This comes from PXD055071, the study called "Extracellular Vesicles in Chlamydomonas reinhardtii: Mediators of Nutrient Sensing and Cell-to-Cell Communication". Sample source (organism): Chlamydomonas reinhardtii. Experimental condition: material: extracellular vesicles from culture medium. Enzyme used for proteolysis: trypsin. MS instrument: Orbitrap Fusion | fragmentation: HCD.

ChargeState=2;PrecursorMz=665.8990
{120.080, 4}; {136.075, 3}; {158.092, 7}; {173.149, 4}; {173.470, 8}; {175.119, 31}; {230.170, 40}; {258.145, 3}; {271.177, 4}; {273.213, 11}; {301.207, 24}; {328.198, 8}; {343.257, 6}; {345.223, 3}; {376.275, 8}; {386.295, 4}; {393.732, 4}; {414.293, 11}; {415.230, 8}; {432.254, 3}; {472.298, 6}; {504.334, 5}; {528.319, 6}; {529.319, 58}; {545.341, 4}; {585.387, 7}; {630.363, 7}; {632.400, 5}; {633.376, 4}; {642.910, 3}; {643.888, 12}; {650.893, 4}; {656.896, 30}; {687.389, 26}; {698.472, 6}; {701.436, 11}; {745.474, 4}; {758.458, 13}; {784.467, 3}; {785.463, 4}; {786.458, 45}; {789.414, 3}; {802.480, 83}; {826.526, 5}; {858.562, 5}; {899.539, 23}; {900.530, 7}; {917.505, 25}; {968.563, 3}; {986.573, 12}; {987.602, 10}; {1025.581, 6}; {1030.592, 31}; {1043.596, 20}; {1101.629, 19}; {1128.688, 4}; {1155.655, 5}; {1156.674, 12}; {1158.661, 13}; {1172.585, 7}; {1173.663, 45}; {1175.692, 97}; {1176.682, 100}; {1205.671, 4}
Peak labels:
175.12: y1
345.22: y3
432.25: y4
545.34: y5
701.44: y7
802.48: y8
917.51: y9
1030.59: y10
301.21: b1
414.29: b2
529.32: b3
630.36: b4
687.39: b5
786.46: b6
899.54: b7
986.57: b8
1043.60: b9
1156.67: b10
158.09: y1-NH3
271.18: y2-NH3
328.20: y3-NH3
415.23: y4-NH3
528.32: y5-NH3
784.47: y8-H2O
968.56: b8-H2O
1025.58: b9-H2O
273.21: a1
386.30: a2
758.46: a6
1128.69: a10
656.90: parent-H2O²⁺
258.15: TGV internal
230.17: whole tag
Assignment: [TMT6plex]-ALDTGVLSGLR
Confidence: 99%
Next best: nothing close
Mods: a TMT 6/10/11-plex tag on the N-terminus
Elemental formula: C55[13C]4H104N15[15N]O18
Precursor mass error: +1.2 ppm
Explained intensity: 58%
Backbone bonds with an ion: 10 of 10
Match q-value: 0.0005
Source protein: Uncharacterized protein (CHLRE_09g396438v5, A0A2K3DEL6)
Organism: Chlamydomonas reinhardtii
Measured neutral mass: 1329.783 Da